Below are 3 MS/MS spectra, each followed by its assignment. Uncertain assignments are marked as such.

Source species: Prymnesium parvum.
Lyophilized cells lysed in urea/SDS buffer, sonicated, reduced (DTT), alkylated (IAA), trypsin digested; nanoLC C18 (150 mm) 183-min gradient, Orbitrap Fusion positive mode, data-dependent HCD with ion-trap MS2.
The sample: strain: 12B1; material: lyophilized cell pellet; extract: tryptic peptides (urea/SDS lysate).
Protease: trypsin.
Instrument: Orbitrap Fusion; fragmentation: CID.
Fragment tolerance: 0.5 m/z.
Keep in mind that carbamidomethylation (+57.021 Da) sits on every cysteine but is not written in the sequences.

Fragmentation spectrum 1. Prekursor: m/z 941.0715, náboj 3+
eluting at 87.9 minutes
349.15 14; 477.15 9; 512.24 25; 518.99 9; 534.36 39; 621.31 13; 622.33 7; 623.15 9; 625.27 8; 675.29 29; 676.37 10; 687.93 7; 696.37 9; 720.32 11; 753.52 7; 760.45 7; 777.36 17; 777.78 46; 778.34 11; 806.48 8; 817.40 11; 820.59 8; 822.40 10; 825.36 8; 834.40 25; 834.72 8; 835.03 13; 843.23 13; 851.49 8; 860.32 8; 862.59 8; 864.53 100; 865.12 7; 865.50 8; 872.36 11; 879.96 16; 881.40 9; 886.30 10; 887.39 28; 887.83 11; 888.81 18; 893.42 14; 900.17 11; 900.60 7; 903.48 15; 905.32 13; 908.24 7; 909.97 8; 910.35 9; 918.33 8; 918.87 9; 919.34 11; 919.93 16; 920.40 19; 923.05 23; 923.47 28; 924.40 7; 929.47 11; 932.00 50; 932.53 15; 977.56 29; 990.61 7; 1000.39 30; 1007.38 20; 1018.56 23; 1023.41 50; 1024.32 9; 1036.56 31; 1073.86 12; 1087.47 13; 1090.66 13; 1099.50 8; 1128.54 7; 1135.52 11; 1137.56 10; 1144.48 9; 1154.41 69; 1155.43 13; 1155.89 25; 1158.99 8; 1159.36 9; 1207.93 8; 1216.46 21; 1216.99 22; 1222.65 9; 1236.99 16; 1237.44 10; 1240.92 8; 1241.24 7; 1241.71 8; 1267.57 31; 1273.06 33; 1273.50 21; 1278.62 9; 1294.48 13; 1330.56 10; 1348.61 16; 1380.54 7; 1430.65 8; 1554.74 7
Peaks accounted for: 349.15 (y3), 512.24 (y4), 675.29 (y5), 822.40 (y6), 1023.41 (y8), 1154.41 (y9), 1267.57 (y10), 1430.65 (y11), 893.42 (y14++), 1158.99 (y18++), 1216.99 (y19++), 1273.06 (y20++), 1036.56 (b8), 518.99 (b8++), 696.37 (b11++), 1554.74 (b12), 777.78 (b12++), 834.40 (b13++), 900.17 (b14++), 1000.39 (b16++), 1236.99 (b19++), 1294.48 (b20++), 918.33 (y7-H2O), 919.34 (y7-NH3), 825.36 (b13-H2O++), 676.37 (y5 isotope), 1024.32 (y8 isotope)
Best hit: IYIDM(ox)NNRPEEYLMSNM(ox)YYDSK 0.80; else IYIDM(ox)NNRPEEYLM(ox)SNMYYDSK 0.20
Too few site-determining ions to place the modification firmly.

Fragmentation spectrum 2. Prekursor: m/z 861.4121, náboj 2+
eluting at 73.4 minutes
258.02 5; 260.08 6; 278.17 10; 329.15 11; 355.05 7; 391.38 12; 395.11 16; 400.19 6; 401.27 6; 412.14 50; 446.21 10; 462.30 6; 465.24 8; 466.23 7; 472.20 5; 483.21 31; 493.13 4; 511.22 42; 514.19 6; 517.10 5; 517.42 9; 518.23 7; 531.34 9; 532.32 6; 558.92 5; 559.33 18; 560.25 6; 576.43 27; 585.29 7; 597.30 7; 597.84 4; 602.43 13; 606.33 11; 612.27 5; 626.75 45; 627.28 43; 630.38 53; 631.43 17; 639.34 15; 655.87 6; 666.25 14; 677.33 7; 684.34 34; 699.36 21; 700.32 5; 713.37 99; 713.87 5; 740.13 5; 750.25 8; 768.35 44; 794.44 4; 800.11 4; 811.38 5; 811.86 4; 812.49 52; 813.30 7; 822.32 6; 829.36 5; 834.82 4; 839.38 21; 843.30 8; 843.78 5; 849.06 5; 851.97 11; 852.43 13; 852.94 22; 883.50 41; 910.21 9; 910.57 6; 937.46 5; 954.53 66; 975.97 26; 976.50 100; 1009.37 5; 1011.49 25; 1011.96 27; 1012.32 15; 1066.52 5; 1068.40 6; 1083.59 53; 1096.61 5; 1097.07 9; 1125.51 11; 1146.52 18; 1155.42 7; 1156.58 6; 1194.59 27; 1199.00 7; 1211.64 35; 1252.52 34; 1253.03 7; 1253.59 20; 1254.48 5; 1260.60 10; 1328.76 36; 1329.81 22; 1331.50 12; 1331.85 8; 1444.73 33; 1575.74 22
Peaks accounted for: 278.17 (y2), 391.38 (y3), 462.30 (y4), 576.43 (y5), 713.37 (y6), 812.49 (y7), 883.50 (y8), 954.53 (y9), 1083.59 (y10), 1211.64 (y11), 606.33 (y11++), 655.87 (y12++), 684.34 (y13++), 355.05 (b3), 412.14 (b4), 511.22 (b5), 639.34 (b6), 768.35 (b7), 839.38 (b8), 1009.37 (b10), 1146.52 (b11), 1260.60 (b12), 1331.50 (b13), 1444.73 (b14), 1575.74 (b15), 260.08 (y2-H2O), 559.33 (y5-NH3), 794.44 (y7-H2O), 937.46 (y9-NH3), 1066.52 (y10-NH3), 1194.59 (y11-NH3), 395.11 (b4-NH3), 493.13 (b5-H2O), 750.25 (b7-H2O), 822.32 (b8-NH3), 483.21 (a5), 811.38 (a8), 852.43 (parent-H2O++), 560.25 (y5-NH3 isotope), 813.30 (y7 isotope)
Best hit: (pyro)-QNEGVQEAAVHNALMK 0.99

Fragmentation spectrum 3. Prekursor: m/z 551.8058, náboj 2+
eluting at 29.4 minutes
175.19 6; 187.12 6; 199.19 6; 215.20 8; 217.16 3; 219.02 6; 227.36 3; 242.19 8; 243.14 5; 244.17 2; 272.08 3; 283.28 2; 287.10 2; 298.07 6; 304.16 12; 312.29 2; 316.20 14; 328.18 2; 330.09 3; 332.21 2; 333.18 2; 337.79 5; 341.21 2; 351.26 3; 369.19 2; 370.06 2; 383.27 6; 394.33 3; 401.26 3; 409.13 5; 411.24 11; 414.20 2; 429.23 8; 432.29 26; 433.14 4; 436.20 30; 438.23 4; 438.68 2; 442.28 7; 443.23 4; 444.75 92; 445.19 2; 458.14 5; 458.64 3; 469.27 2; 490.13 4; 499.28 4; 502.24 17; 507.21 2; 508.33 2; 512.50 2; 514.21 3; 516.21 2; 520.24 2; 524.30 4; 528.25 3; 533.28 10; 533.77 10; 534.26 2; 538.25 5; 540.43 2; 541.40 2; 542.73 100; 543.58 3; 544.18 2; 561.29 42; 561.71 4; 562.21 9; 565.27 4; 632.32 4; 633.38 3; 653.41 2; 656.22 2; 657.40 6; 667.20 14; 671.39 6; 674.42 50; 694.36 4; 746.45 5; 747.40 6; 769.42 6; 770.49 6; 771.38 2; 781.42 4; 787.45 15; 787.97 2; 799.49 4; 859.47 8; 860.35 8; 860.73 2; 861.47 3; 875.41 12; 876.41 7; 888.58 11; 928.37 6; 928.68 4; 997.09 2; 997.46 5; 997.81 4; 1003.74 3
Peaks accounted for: 175.19 (y1), 304.16 (y2), 432.29 (y3), 561.29 (y4), 674.42 (y5), 787.45 (y6), 888.58 (y7), 444.75 (y7++), 502.24 (y8++), 215.20 (b2), 316.20 (b3), 429.23 (b4), 671.39 (b6), 799.49 (b7), 657.40 (y5-NH3), 770.49 (y6-NH3), 411.24 (b4-H2O), 524.30 (b5-H2O), 653.41 (b6-H2O), 187.12 (a2), 542.73 (parent-H2O++), 433.14 (y3 isotope), 771.38 (y6-NH3 isotope)
Best hit: VDTLIEKER 0.99